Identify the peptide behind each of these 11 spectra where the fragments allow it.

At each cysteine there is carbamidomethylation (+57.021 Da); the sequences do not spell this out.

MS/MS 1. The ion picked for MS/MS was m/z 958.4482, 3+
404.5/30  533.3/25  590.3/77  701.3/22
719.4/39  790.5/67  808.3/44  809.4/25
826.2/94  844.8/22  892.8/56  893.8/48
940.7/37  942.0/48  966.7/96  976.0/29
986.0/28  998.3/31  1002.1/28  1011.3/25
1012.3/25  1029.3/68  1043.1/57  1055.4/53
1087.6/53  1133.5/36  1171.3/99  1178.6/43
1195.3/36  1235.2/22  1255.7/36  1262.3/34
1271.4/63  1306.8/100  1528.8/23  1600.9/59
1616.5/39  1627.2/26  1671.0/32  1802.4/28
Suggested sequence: TSLTS[Phospho]VDSASPSPAYELLLAAEGEAADK (prob. 25%); TS[Phospho]LTSVDSASPSPAYELLLAAEGEAADK (prob. 25%); TSLT[Phospho]SVDSASPSPAYELLLAAEGEAADK (prob. 15%); T[Phospho]SLTSVDSASPSPAYELLLAAEGEAADK (prob. 10%)
Peaks accounted for (first sequence):
404.5  y4
533.3  y5
590.3  y6
701.3  y7-18
719.4  y7
790.5  y8
844.8  b17-98^2+
966.7  y19^2+
998.3  b19-18^2+
1002.1  y20^2+
1011.3  b10-18
1012.3  b10-17
1029.3  b10 or b21-98^2+
1087.6  y11
1133.5  b22-18^2+
1171.3  b23^2+
1262.3  b25-18^2+
1271.4  b25^2+
1306.8  b26^2+

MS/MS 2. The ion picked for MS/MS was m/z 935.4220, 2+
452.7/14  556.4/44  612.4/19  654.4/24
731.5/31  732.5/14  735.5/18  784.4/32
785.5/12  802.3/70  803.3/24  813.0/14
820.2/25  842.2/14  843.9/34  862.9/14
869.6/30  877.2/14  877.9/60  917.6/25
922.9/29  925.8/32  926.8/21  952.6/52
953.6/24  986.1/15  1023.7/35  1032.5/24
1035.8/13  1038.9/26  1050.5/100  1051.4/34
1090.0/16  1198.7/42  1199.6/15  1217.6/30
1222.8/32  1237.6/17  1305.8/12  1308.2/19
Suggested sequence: FGEGGSLTAPDALPS[Phospho]AGSR (prob. 55%); FGEGGSLTAPDALPSAGS[Phospho]R (prob. 45%)
Peaks accounted for (first sequence):
556.4  y6-98
654.4  y6
731.5  b8-18
732.5  b8-18 M+1
813.0  y18-98^2+
917.6  b10
952.6  y10-98
1023.7  y11-98
1032.5  b11
1050.5  y10
1051.4  y10 M+1
1198.7  b13-18
1199.6  b13-18 M+1
1222.8  y12

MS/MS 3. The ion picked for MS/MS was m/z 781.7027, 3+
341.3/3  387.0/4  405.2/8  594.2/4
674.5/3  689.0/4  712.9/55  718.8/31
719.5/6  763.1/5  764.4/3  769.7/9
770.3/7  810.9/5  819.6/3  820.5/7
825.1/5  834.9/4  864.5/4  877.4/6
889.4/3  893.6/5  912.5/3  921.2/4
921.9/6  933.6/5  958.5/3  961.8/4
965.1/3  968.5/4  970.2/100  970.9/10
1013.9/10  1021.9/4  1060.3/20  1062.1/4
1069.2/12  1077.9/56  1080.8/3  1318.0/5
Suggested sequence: [Acetyl]-M[Oxidation]QSPGGPSTLFAGLQRPFS[Phospho]AR (prob. 40%); [Acetyl]-M[Oxidation]QSPGGPS[Phospho]TLFAGLQRPFSAR (prob. 25%); [Acetyl]-M[Oxidation]QSPGGPST[Phospho]LFAGLQRPFSAR (prob. 25%)
Peaks accounted for (first sequence):
405.2  b3
712.9  y12-18^2+ or y20-18^3+
718.8  y20^3+
864.5  y15^2+
912.5  y17-18^2+
921.2  y18-98^2+
970.2  y18^2+
1013.9  y19^2+
1077.9  y20^2+

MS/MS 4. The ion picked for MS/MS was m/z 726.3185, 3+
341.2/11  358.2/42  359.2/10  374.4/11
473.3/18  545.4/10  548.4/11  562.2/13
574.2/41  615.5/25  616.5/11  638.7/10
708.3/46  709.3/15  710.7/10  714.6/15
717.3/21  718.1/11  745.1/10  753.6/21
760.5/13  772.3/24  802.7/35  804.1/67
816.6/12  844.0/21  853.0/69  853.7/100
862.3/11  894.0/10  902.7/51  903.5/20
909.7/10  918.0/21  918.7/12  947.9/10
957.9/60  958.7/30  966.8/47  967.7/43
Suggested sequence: FPEVGEAFAS[Phospho]GSKTDSEPNK (prob. 50%); FPEVGEAFASGS[Phospho]KTDSEPNK (prob. 35%); FPEVGEAFASGSKT[Phospho]DSEPNK (prob. 10%)
Peaks accounted for (first sequence):
341.2  y3-17
358.2  y3
359.2  y3 M+1
473.3  b4
574.2  y5
615.5  y11^2+
745.1  b14^2+
753.6  b15-98^2+
772.3  y7-18
802.7  b15^2+
804.1  y16-98^2+
853.0  y16^2+
902.7  y17^2+
918.0  y18-98^2+
966.8  y18^2+ or b19-98^2+

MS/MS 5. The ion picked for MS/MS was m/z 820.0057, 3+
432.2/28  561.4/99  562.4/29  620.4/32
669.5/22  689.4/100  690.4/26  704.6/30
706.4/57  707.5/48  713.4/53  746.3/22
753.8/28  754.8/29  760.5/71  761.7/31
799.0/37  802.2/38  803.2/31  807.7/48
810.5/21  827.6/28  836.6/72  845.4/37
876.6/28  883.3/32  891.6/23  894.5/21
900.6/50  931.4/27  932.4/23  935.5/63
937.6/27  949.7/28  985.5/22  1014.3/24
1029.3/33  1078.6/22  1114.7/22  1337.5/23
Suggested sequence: IGEVHEGTAT[Phospho]M[Oxidation]DWM[Oxidation]VQEQER (prob. 75%); IGEVHEGT[Phospho]ATM[Oxidation]DWM[Oxidation]VQEQER (prob. 10%)
Peaks accounted for (first sequence):
432.2  y3
561.4  y4
562.4  y4 M+1
620.4  b12-98^2+
669.5  b12^2+
689.4  y5
690.4  y5 M+1
713.4  b13-98^2+
876.6  b9-18 or b15-18^2+
894.5  b9
900.6  b16-98^2+
935.5  y7
949.7  b16^2+
1014.3  b17^2+
1029.3  b18-98^2+
1337.5  b12

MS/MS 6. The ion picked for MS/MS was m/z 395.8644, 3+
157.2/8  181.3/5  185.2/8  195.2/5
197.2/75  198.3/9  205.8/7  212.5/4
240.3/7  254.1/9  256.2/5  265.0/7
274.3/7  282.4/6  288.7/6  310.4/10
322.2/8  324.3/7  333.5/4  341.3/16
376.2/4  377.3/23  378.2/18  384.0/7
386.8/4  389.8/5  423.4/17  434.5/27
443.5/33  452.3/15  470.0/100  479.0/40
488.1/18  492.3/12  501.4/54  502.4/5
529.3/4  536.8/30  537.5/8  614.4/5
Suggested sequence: LARPS[Phospho]SATFR (prob. 50%); LARPSS[Phospho]ATFR (prob. 45%)
Peaks accounted for (first sequence):
157.2  a2 or y1-18
185.2  b2
254.1  b5-98^2+
322.2  y2
324.3  b3-17
333.5  b7-98^2+
341.3  b3
384.0  b8-98^2+
423.4  y3 or y7^2+
452.3  y8-98^2+
488.1  y9-98^2+
492.3  y8-18^2+
501.4  y8^2+
536.8  y9^2+

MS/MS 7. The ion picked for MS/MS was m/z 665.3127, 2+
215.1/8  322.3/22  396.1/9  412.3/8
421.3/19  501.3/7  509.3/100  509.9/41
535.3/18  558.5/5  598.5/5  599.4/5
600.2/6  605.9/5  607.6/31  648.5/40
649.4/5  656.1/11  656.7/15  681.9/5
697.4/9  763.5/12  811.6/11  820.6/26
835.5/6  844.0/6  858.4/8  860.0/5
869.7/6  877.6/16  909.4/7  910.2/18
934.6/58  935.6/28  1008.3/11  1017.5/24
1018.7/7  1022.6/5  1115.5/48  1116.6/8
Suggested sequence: TLT[Phospho]GGGDLNVFR (prob. 99%)
Modifications: phosphorylation on T3
Calculated mass: 1328.6126 Da
Peaks accounted for:
215.1  b2
322.3  y2
396.1  b3
412.3  b5-98
421.3  y3
509.3  y10-98^2+
535.3  y4
558.5  y10^2+
605.9  y11-18^2+
648.5  y5
649.4  y5 M+1
656.7  p-18^2+
697.4  b8-98
763.5  y6
811.6  b9-98
820.6  y7
877.6  y8
909.4  b9
934.6  y9
935.6  y9 M+1
1017.5  y10-98
1115.5  y10
1116.6  y10 M+1

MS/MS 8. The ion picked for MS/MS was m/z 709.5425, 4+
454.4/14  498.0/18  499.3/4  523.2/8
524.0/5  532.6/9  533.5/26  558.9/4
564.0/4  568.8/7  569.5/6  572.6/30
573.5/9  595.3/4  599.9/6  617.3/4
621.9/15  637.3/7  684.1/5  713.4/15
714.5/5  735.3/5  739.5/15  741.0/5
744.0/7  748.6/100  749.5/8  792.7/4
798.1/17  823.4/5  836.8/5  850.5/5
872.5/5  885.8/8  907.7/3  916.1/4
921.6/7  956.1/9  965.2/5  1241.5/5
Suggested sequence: GGAAKDDES[Phospho]S[Phospho]YVEDDAASGHPGALLSR (prob. 85%); GGAAKDDES[Phospho]SY[Phospho]VEDDAASGHPGALLSR (prob. 10%); GGAAKDDESS[Phospho]Y[Phospho]VEDDAASGHPGALLSR (prob. 5%)
Modifications: phosphorylation on S9 and phosphorylation on S10
Calculated mass: 2834.1433 Da
Peaks accounted for (first sequence):
454.4  y9^2+
498.0  y10^2+
532.6  y16^3+
533.5  y11^2+
568.8  y12^2+
572.6  b11-98^2+
617.3  y13-18^2+
621.9  b12-98^2+
684.1  y14^2+
713.4  y7
714.5  y7 M+1
739.5  y15-18^2+
744.0  b14-98^2+
748.6  y15^2+
792.7  b14^2+
798.1  y16^2+
836.8  b16-98^2+
850.5  y8
872.5  b17-98^2+
885.8  b16^2+
916.1  b18-98^2+
956.1  b18-18^2+
965.2  b18^2+
1241.5  b11

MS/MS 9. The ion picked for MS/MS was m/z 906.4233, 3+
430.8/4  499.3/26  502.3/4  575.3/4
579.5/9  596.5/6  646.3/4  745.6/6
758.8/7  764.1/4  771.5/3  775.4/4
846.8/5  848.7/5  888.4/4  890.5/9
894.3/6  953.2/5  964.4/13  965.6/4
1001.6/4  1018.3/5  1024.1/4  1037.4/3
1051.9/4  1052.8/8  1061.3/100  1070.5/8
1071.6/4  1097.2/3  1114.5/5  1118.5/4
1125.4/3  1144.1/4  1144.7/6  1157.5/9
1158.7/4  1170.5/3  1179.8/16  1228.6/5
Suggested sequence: LS[Phospho]TSGAPPPILSGCAASPEEAAAAAGQR (prob. 35%); LSTS[Phospho]GAPPPILSGCAASPEEAAAAAGQR (prob. 35%); LST[Phospho]SGAPPPILSGCAASPEEAAAAAGQR (prob. 20%)
Peaks accounted for (first sequence):
499.3  b6-98
502.3  y5
579.5  y12^2+
758.8  y16^2+
775.4  b17-98^2+
964.4  y20^2+
1001.6  b10
1024.1  b22-98^2+
1037.4  b21^2+
1061.3  y22^2+
1070.5  y11
1071.6  y11 M+1
1114.5  b11
1144.1  b24^2+
1157.5  y12
1179.8  b25^2+
1228.6  y13

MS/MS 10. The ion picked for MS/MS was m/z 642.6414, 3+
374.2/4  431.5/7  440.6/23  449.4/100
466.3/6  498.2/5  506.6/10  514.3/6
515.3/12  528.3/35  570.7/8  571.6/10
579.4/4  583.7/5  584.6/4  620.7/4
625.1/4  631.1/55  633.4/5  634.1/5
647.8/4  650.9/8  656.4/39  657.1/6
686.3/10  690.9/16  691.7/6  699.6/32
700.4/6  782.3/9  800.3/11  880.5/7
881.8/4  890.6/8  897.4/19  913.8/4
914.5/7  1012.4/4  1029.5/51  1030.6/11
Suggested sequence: RLS[Phospho]YVTNDPNASPGNLK (prob. 55%); RLSYVT[Phospho]NDPNASPGNLK (prob. 30%); RLSY[Phospho]VTNDPNASPGNLK (prob. 10%)
Peaks accounted for (first sequence):
374.2  y3
431.5  y4
440.6  y9-18^2+ or y9-17^2+
449.4  y9^2+
466.3  b8-98^2+
515.3  b8^2+
528.3  y5
571.6  b10-98^2+
650.9  b12-98^2+
656.4  b11^2+
686.3  y7
690.9  b12-18^2+
699.6  b13-98^2+ or b12^2+
782.3  b6-18 or y8-18
800.3  b6 or y8
880.5  y9-17
890.6  b16^2+
897.4  y9 or b7-17
914.5  b7
1029.5  b8
1030.6  b8 M+1

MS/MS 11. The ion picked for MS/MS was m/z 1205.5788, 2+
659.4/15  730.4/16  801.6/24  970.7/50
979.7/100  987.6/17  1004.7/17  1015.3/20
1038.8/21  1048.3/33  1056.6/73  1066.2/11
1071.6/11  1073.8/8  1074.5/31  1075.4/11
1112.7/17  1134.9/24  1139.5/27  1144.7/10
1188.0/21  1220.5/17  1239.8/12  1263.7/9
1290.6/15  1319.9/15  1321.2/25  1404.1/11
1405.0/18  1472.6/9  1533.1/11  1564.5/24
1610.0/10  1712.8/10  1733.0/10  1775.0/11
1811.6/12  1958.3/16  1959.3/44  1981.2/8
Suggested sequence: VTT[Phospho]APSLQELSESWAANDLVAK (prob. 70%); VT[Phospho]TAPSLQELSESWAANDLVAK (prob. 25%)
Peaks accounted for (first sequence):
659.4  y6
730.4  y7
801.6  y8
970.7  y18-18^2+ or y9-17
979.7  y18^2+
987.6  y9
1015.3  y19^2+
1048.3  b20-98^2+
1056.6  y20-98^2+ or y10-18
1074.5  y10
1075.4  y10 M+1
1290.6  y12
1610.0  b14

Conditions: The digesting enzyme was trypsin. Spectra from LTQ Orbitrap. Low-resolution MS/MS; allow 0.5 m/z on fragment masses.